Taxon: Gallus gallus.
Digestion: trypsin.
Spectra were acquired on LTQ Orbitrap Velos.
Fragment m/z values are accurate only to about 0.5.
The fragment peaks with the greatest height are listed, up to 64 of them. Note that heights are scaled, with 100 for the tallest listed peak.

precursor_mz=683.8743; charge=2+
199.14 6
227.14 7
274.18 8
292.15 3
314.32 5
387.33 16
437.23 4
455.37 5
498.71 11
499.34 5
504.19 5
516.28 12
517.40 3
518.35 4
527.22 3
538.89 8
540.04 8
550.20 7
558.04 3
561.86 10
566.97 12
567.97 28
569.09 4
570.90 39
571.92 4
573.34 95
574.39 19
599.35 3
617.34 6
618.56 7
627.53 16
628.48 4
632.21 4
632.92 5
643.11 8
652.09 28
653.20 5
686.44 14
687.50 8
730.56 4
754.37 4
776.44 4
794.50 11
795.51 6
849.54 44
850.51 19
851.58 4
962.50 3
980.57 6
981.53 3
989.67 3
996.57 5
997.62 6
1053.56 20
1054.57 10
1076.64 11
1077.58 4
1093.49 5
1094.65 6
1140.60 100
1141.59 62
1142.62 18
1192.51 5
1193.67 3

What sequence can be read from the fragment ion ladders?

Neutral precursor mass: 1365.734 Da, from m/z 683.8743 at charge 2+.

Starting from water plus a proton (19.018), the y series reads from the C-terminus:
y2 274.18: +255.16 = maybe R + V; order not shown
y3 387.33: +113.15 = L/I
y4 516.28: +128.95 = E
y5 573.34: +57.06 = G
y6 686.44: +113.10 = L/I
y7 849.54: +163.10 = Y
y8 996.57: +147.03 = possibly F, or M(+15.99)
y9 1053.56: +56.99 = G
y10 1140.60: +87.04 = S
Last y ion to MH+: 226.14 = maybe E + P, or L/I + L/I; order not shown

We read the b series from the N-terminus, starting from a proton (1.007):
b2 227.14: +226.13 = maybe E + P, or L/I + L/I; order not shown
b3 314.32: +87.18 = S
b5 518.35: +204.03 = maybe F + G, or G + M(+15.99); order not shown
b7 794.50: +276.15 = maybe E + F, or E + M(+15.99), or L/I + Y; order not shown
b? 980.57: +186.07 = maybe W, or A + D, or E + G, or S + V; order not shown
b? 1093.49: +112.92 = L/I
b? 1192.51: +99.02 = V
How far from the last b ion to MH+ minus water? 156.22 = R

Result: (226.13 Da)SG(147.03 Da)YLGELVR, incomplete where a mass is shown. Each L may be isoleucine.

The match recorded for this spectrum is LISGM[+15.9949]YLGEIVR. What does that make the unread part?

Gap 226.13 -> LI (226.168)
Gap 147.03 -> M[+15.9949] (147.035)
The whole peptide comes to 1365.733 Da, against 1365.734 measured.

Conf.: 99%
Fragment annotation:
  199.14 a2
  227.14 b2
  274.18 y2
  314.32 b3
  387.33 y3
  498.71 y8^2+
  499.34 y4-17
  516.28 y4
  517.40 y4 13C
  518.35 b5
  561.86 y10-18^2+
  570.90 y10^2+
  573.34 y5
  574.39 y5 13C
  627.53 y11^2+
  686.44 y6
  776.44 b7-18
  794.50 b7
  795.51 b7 13C
  849.54 y7
  850.51 y7 13C
  962.50 b9-18
  980.57 b9
  981.53 b9 13C
  996.57 y8
  1053.56 y9
  1054.57 y9 13C
  1093.49 b10
  1140.60 y10
  1141.59 y10 13C
  1192.51 b11
  1193.67 b11 13C